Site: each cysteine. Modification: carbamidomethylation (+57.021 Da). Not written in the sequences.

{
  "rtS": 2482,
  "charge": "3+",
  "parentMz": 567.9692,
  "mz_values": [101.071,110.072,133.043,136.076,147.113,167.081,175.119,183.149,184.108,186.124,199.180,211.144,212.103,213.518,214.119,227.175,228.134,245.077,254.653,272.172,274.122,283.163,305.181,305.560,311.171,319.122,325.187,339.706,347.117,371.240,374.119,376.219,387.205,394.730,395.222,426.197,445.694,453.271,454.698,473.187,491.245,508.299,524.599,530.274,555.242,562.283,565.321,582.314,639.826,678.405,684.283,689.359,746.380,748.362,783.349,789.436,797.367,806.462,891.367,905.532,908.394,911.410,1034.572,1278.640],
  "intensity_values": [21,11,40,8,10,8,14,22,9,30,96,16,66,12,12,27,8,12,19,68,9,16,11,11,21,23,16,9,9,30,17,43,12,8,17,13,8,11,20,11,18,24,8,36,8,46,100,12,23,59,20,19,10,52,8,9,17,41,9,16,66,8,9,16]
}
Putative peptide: LPNVDEEVQIGHVPR
Estimated confidence: 99%
Other possibilities: none in contention
Modifications: none | Elemental formula: C74H120N22O24 | Calculated monoisotopic mass: 1700.8846 Da | Error: +0.7 ppm | Matched intensity: 61% | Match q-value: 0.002 | From protein: Fibronectin (Fn1, P11276) | Taxon: Mus musculus | Neutral mass: 1700.886 Da | Order not shown by the fragments: none
Assignments:
* 101.071 = immonium Q
* 110.072 = immonium H
* 175.119 = y1
* 183.149 = a2
* 184.108 = internal PN-CO
* 186.124 = y3^2
* 211.144 = b2
* 212.103 = internal PN
* 214.119 = internal NV
* 228.134 = internal VQ
* 245.077 = internal DE
* 254.653 = y4^2
* 272.172 = y2
* 283.163 = y5^2
* 311.171 = internal PNV
* 325.187 = b3
* 339.706 = y6^2
* 371.240 = y3
* 374.119 = internal DEE
* 395.222 = y7-NH3^2
* 426.197 = internal PNVD
* 453.271 = y8^2
* 473.187 = internal VDEE
* 508.299 = y4
* 530.274 = y14^3
* 555.242 = internal PNVDE
* 565.321 = y5
* 582.314 = y10^2
* 639.826 = y11^2
* 678.405 = y6
* 684.283 = internal PNVDEE
* 689.359 = y12^2
* 746.380 = y13^2
* 789.436 = y7-NH3
* 797.367 = b7
* 806.462 = y7
* 905.532 = y8
* 1034.572 = y9
* 1278.640 = y11

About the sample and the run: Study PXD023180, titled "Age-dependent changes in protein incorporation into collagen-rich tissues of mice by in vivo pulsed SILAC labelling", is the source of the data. The specimen is from Mus musculus. Experimental condition: treatment: pulsed SILAC heavy lysine diet. The digesting enzyme was trypsin. Acquired with HCD fragmentation.